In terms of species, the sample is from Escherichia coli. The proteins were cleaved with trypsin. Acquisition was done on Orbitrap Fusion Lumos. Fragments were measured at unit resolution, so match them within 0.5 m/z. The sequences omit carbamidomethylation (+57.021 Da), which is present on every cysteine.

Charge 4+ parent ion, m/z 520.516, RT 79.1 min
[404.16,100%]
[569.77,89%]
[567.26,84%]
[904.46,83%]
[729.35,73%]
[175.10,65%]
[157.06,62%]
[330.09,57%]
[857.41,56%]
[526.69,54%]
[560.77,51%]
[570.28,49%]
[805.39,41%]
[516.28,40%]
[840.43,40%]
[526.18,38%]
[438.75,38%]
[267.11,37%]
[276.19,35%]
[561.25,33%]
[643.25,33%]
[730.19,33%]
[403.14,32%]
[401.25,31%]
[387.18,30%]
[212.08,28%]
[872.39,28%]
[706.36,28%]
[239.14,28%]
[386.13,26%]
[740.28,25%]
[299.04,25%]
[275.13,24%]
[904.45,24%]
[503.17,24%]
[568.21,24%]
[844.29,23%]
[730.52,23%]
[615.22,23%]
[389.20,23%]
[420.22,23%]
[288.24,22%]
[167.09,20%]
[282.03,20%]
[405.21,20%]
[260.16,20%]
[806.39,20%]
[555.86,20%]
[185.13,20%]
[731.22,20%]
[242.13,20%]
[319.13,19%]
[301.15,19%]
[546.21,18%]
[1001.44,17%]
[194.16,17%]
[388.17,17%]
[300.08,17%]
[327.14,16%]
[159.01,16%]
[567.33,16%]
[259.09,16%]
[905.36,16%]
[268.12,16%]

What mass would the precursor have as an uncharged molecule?
Mass (neutral) 2078.035 Da, computed as (m/z − 1.00728) × 4.

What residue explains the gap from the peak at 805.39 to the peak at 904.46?
A residue mass of 99.07, that of valine (V), matches the observed gap of 99.07.

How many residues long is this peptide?
The peptide is 17 residues long.

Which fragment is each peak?
157.06: y1-H2O
175.10: y1
239.14: a2
259.09: y2-NH3
267.11: b2
276.19: y2
403.14: b7++
404.16: y3
405.21: y3 13C
516.28: p-H2O++++
526.69: b9++
567.26: y4
569.77: b10++
805.39: b7
806.39: b7 13C
844.29: y6
904.46: b8
905.36: b8 13C

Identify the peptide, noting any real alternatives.
#1 HEATRPLVFSPNYYQTR [99%]

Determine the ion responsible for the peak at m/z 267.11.
mz=267.11; ion=b2; description=the first 2 residues (HE), charge 1+